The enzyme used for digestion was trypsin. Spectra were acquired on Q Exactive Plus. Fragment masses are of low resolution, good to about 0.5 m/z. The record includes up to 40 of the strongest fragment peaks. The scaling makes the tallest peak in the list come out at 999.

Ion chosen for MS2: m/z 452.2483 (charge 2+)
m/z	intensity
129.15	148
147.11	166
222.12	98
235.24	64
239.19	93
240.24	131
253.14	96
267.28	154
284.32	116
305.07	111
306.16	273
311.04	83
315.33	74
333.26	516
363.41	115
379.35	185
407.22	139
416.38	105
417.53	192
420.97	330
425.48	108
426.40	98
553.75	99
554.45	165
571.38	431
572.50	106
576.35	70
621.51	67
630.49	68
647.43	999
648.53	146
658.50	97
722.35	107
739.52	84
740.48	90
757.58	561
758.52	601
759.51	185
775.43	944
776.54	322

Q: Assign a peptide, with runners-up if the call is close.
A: {"KQAQDSVK": "99%"}

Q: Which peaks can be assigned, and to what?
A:
m/z 129.15: y1-H2O
m/z 147.11: y1
m/z 239.19: b2-H2O
m/z 240.24: b2-NH3
m/z 333.26: y3
m/z 379.35: b7++ or y7-H2O++
m/z 571.38: b5
m/z 572.50: b5 isotope
m/z 576.35: y5
m/z 647.43: y6
m/z 648.53: y6 isotope
m/z 658.50: b6
m/z 739.52: b7-H2O
m/z 740.48: b7-NH3
m/z 757.58: b7
m/z 775.43: y7
m/z 776.54: y7 isotope

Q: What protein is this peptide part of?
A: Small ribosomal subunit protein uS2 (rpsB, P21464), residues 74 to 81.

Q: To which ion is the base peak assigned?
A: Identity of m/z 647.43: y6 - the last 6 residues (AQDSVK), charge 1+.

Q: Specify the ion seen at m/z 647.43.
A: m/z 647.43 is due to y6, that is, the last 6 residues (AQDSVK), charge 1+.